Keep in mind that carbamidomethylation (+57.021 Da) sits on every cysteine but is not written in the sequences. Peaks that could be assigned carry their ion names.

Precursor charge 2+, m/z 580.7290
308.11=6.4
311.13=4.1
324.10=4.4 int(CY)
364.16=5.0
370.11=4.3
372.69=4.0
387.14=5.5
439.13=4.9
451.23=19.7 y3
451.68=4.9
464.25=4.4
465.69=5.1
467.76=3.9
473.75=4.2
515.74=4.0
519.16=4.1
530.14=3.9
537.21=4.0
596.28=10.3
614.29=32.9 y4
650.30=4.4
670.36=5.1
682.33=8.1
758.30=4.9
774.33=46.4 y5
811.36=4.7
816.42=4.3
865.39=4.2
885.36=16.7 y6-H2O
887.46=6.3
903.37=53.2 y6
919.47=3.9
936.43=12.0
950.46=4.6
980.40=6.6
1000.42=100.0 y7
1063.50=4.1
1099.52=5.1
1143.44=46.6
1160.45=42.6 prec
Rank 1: CPECYFER (99%)
Elemental formula: C49H69N13O16S2
Theoretical neutral mass: 1159.4427 Da
Precursor error: +0.7 ppm
Intensity explained: 60%
Bond coverage: 5 of 7
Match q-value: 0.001
Species: Homo sapiens
Neutral mass: 1159.443 Da
Peptide ends: one end was not made by the enzyme
Stretches of unproven order: F6-R8

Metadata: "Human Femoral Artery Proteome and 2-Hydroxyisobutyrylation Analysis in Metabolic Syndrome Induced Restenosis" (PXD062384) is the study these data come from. Organism: Homo sapiens. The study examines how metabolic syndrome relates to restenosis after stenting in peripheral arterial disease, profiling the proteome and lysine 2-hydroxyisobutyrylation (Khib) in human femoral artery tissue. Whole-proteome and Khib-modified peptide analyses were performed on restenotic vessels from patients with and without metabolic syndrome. Proteolysis: trypsin. Mass spectrometer: timsTOF Pro. Charge deconvolution was applied to those fragments whose charge was readable.